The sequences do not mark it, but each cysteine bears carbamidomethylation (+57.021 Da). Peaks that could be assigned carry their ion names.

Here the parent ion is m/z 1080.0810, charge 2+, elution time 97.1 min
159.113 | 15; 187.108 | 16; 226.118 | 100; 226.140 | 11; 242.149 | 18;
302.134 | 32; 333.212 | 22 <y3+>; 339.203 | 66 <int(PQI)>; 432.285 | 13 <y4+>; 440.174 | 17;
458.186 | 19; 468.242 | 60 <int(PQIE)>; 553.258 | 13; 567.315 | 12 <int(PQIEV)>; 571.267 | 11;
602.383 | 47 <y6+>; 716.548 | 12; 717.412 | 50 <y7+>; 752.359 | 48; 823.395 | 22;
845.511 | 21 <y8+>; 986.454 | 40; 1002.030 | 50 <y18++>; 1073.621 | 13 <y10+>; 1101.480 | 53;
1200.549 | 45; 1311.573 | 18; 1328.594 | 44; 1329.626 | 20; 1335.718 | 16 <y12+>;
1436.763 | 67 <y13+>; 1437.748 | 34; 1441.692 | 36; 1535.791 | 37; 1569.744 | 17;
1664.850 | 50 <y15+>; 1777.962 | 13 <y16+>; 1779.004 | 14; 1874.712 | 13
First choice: GVPQIEVTFDIDKN[Deamidated]GIVSVK
Est. probability: 0.99
Lower-ranked matches: none
Calculated mass: 2158.1522 Da
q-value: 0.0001
Neutral mass: 2158.147 Da
Order not shown by the fragments: G1-V2, P3-Q4, E6-V7, F9-D10, I11-D12, G15-I16, S18-K20

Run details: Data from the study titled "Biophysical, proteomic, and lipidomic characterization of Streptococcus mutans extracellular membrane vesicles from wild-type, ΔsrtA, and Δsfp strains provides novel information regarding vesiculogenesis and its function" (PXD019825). Sample organism: Streptococcus mutans serotype C. Experimental condition: material: cytoplasmic membrane; medium: Terleckyj defined medium; genotype: srtA deletion. The sample was digested using trypsin. Measurements were performed with Q Exactive HF as the instrument.